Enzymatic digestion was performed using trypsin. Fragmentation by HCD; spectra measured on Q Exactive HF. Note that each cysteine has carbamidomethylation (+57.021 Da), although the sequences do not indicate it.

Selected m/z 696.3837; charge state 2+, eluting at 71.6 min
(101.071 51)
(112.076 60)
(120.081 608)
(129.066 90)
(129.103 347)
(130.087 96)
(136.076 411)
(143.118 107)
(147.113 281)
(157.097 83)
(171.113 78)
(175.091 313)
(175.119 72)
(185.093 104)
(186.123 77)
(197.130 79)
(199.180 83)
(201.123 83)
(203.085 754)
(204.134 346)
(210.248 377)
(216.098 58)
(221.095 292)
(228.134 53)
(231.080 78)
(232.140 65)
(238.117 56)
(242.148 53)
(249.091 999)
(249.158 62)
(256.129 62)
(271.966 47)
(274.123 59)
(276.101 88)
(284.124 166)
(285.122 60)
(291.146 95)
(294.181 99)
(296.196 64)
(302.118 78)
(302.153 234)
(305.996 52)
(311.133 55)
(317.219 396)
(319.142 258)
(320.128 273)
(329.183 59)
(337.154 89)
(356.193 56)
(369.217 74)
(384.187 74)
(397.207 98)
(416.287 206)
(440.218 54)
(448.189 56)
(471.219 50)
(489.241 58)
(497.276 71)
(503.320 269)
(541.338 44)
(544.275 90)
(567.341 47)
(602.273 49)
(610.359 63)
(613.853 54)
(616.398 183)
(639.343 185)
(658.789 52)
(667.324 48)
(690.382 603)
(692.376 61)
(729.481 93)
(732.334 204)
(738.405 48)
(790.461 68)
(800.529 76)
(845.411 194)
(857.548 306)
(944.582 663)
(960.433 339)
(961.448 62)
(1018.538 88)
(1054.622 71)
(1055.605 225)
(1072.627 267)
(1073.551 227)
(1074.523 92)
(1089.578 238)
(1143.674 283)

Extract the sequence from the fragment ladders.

Precursor neutral mass is 1390.753 Da (m/z 696.3837, charge state 2+).

y series, read from the C-terminus, beginning at water plus a proton (19.018):
y1 147.113: +128.095 = K
y2 204.134: +57.021 = G
y3 317.219: +113.085 = L/I
y4 416.287: +99.068 = V
y5 503.320: +87.033 = S
y6 616.398: +113.078 = L/I
y7 729.481: +113.083 = L/I
y8 800.529: +71.048 = A
y9 857.548: +57.019 = G
y10 944.582: +87.034 = S
y11 1072.627: +128.045 = Q
y12 1143.674: +71.047 = A
From the last y ion up to MH+: 248.09 = a gap that could be M(+15.99) + T

b series, reading in from the N-terminus, initial value a proton (1.007):
b2 249.091: +248.084 = a gap that could be M(+15.99) + T
b3 320.128: +71.037 = A
b4 448.189: +128.061 = Q

The steps fix <gap 248.084>AQSGALLSVLGK, where a mass stands for residues that they leave open. Each L may be isoleucine.

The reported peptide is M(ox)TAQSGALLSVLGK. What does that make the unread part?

- M(ox)T: calculated 248.083, observed 248.084
Total: 1390.749 Da calculated, 1390.753 Da from the precursor.

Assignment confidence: 99%
Assignments:
y1: 147.113
y2: 204.134
y3: 317.219
y4: 416.287
y5: 503.320
y6: 616.398
y7: 729.481
y8: 800.529
y9: 857.548
y10: 944.582
y11: 1072.627
y12: 1143.674
b2: 249.091
b3: 320.128
b4: 448.189
y1-H2O: 129.103
y1-NH3: 130.087
y2-H2O: 186.123
y11-H2O: 1054.622
y11-NH3: 1055.605
y13-H2O²⁺: 613.853
b2-CH4SO: 185.093
b2-H2O: 231.080
b3-CH4SO: 256.129
b3-H2O: 302.118
b4-CH4SO: 384.187
b5-CH4SO: 471.219
a2: 221.095
int. SGA: 216.098
int. GAL: 242.148
int. SGAL: 329.183
imm(Q): 101.071